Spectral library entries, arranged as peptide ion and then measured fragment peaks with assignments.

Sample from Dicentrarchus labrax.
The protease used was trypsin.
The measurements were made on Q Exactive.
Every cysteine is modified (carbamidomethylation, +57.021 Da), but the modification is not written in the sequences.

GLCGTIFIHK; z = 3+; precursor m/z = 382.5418
84.045 <2>
84.081 <13> "imm. K-NH3"
86.097 <100> "imm. L/I"
99.056 <4>
104.053 <3>
110.071 <25> "imm. H"
116.016 <4>
120.081 <31> "imm. F"
127.050 <5>
129.102 <12> "y1-H2O+"
130.086 <9> "y1-NH3+"
133.043 <21> "imm. C(cam)"
143.118 <79> "a2+"
147.113 <11> "y1+"
156.077 <8>
159.076 <3> "int GT"
166.061 <3>
169.133 <3>
171.113 <7> "b2+"
187.143 <4>
190.064 <4> "int CG-CO"
218.059 <7> "int CG"
233.164 <5> "int IF-CO"
248.150 <3>
251.150 <8> "int IH"
261.159 <2> "int IF"
266.161 <14> "y2-H2O+"
284.171 <24> "y2+"
301.096 <8> "int CGT-H2O"
319.106 <11> "int CGT"
369.159 <2>
387.168 <4>
397.255 <7> "y3+"
398.219 <7> "int FIH"
454.302 <3>
501.312 <3>
502.316 <5>
544.323 <14> "y4+"
657.407 <5> "y5+"
758.452 <3> "y6+"
Match probability: 99%